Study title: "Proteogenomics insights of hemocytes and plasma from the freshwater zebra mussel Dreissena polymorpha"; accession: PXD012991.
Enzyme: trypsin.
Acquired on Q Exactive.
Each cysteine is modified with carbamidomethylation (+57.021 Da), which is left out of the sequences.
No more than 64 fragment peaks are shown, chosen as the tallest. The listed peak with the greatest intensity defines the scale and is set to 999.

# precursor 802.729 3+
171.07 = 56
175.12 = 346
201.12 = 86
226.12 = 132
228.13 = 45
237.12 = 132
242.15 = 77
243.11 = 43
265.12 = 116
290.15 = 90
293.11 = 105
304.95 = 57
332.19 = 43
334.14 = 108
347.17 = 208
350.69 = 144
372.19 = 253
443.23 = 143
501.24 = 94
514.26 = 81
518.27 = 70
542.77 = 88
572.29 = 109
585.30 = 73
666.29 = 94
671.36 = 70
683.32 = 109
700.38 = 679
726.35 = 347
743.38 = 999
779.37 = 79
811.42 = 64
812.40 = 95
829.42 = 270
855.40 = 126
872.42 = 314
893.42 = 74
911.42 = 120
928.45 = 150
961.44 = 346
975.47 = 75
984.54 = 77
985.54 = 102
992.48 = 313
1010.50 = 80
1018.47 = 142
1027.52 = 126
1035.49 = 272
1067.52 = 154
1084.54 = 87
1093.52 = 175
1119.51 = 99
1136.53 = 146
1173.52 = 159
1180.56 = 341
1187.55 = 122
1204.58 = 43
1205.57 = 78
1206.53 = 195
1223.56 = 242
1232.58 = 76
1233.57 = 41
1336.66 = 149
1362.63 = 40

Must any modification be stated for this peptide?
Yes. Modification list: carbamylation on K19.

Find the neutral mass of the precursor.
Multiplying (m/z − 1.00728) by 3 gives a neutral mass of 2405.165 Da.

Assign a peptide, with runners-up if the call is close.
ISNQNGSLNVGVSTYEPQK(carb)GDR (90%)

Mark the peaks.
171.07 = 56 [unassigned]
175.12 = 346 [y1]
201.12 = 86 [b2]
226.12 = 132 [internal PQ]
228.13 = 45 [internal LN]
237.12 = 132 [internal TY-CO]
242.15 = 77 [unassigned]
243.11 = 43 [internal NQ]
265.12 = 116 [internal TY]
290.15 = 90 [y2]
293.11 = 105 [internal YE]
304.95 = 57 [unassigned]
332.19 = 43 [unassigned]
334.14 = 108 [unassigned]
347.17 = 208 [y3]
350.69 = 144 [unassigned]
372.19 = 253 [y6^2]
443.23 = 143 [b4]
501.24 = 94 [y4-NH3]
514.26 = 81 [unassigned]
518.27 = 70 [y4]
542.77 = 88 [unassigned]
572.29 = 109 [unassigned]
585.30 = 73 [unassigned]
666.29 = 94 [unassigned]
671.36 = 70 [unassigned]
683.32 = 109 [b7-H2O]
700.38 = 679 [unassigned]
726.35 = 347 [y6-NH3]
743.38 = 999 [y6]
779.37 = 79 [unassigned]
811.42 = 64 [unassigned]
812.40 = 95 [unassigned]
829.42 = 270 [unassigned]
855.40 = 126 [y7-NH3]
872.42 = 314 [y7]
893.42 = 74 [unassigned]
911.42 = 120 [b9-NH3]
928.45 = 150 [b9]
961.44 = 346 [unassigned]
975.47 = 75 [unassigned]
984.54 = 77 [unassigned]
985.54 = 102 [unassigned]
992.48 = 313 [unassigned]
1010.50 = 80 [b10-NH3]
1018.47 = 142 [y8-NH3]
1027.52 = 126 [b10]
1035.49 = 272 [y8]
1067.52 = 154 [b11-NH3]
1084.54 = 87 [b11]
1093.52 = 175 [unassigned]
1119.51 = 99 [y9-NH3]
1136.53 = 146 [y9]
1173.52 = 159 [unassigned]
1180.56 = 341 [unassigned]
1187.55 = 122 [unassigned]
1204.58 = 43 [unassigned]
1205.57 = 78 [y10-H2O]
1206.53 = 195 [y10-NH3]
1223.56 = 242 [y10]
1232.58 = 76 [unassigned]
1233.57 = 41 [unassigned]
1336.66 = 149 [unassigned]
1362.63 = 40 [y12-NH3]

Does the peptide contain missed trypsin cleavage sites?
Zero missed sites.